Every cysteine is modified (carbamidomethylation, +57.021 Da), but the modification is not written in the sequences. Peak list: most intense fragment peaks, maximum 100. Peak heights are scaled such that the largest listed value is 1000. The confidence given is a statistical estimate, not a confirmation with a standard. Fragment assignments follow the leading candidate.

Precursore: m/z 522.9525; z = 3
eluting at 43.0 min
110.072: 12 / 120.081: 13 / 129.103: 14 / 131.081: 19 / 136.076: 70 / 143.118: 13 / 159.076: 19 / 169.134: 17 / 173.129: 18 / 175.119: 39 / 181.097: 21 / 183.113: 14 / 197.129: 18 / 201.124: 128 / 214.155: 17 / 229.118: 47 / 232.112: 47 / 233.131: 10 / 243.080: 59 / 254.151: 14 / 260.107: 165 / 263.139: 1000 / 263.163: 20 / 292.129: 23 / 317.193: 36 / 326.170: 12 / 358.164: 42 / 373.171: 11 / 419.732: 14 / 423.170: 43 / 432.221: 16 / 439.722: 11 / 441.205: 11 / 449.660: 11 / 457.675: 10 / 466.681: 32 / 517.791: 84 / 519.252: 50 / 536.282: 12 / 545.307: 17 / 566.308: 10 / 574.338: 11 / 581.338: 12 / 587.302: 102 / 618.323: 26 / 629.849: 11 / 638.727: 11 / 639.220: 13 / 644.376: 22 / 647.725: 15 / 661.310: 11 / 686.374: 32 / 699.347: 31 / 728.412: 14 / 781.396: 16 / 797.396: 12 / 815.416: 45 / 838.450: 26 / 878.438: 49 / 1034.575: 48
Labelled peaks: y1 +R = 175.12 | y5 = 545.31 | y6 +V = 644.38 | y8 +GH = 838.45 | y8++ = 419.73 | y10 +PV = 1034.58 | y10++ = 517.79 | y11++ +I = 574.34 | b2 +YQ = 292.13 | y12-NH3++ = 629.85 | Imm-H = 110.07 | Imm-Y = 136.08
ID: YQQIPVGHVEAGLR, probability 0.85
Modified residues: none
Formula: C70H111N21O20
Theoretical neutral mass: 1565.8314 Da
Precursor mass error: +2.7 ppm
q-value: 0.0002
Residues the ladder does not order: Y1-Q2, P5-V6, G7-H8, E10-L13

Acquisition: Sample organism: Moorella thermoacetica ATCC 39073. Conditions of this sample: strain: ATCC 39073. The digesting enzyme was trypsin. Spectra were acquired by HCD fragmentation; the instrument was Orbitrap Fusion Lumos.